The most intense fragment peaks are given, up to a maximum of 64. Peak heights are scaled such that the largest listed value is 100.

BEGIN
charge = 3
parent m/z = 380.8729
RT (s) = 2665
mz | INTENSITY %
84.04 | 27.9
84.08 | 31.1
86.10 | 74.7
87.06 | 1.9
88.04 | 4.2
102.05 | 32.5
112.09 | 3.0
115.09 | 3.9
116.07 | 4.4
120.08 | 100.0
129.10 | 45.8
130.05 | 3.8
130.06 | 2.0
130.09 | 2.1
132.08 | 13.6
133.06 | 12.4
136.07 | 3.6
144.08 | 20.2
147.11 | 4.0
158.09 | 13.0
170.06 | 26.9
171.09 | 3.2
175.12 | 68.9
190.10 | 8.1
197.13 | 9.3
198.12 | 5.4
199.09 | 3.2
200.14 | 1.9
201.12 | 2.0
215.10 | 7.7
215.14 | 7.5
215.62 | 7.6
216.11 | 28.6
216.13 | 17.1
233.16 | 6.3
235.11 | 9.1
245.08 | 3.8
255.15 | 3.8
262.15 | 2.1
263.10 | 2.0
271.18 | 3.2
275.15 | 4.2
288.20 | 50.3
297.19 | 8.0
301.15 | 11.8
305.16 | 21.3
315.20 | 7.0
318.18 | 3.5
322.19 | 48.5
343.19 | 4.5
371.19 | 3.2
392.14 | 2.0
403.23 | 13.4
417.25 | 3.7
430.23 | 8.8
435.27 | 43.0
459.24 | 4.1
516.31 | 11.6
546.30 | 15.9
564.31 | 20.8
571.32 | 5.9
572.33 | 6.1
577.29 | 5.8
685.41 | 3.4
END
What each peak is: y1 (175.12), y2 (322.19), y3 (435.27), y4 (564.31), b2 (216.13), b3 (315.20), b4 (430.23), b4++ (215.62), b5 (577.29), y1-NH3 (158.09), y2-NH3 (305.16), y4-H2O (546.30), b2-H2O (198.12), b3-H2O (297.19), int VN[Deamidated] (215.10), int N[Deamidated]F-CO (235.11), int N[Deamidated]F (263.10), int N[Deamidated]FE (392.14), imm E-H2O (84.04), imm K-NH3 (84.08), imm L/I (86.10), imm E (102.05), imm R-NH3 (112.09), imm F (120.08)
Putative IDs:
- SKVN[Deamidated]FEIFR: 0.99
Modified residues: deamidation on N4; Molecular formula: C53H81N13O15; Precursor mass error: -0.6 ppm; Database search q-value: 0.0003; Measured neutral mass: 1139.597 Da; Residues whose order the peaks leave open: S1-K2

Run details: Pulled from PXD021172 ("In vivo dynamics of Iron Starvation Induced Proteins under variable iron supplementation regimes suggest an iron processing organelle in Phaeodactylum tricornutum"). The sample analysed here came from Phaeodactylum tricornutum. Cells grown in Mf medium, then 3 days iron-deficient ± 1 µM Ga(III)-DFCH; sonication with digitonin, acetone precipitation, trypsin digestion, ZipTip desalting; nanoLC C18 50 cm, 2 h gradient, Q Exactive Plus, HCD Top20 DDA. Sample conditions: material: cells. Enzyme: trypsin. Note that the instrument was Q Exactive Plus.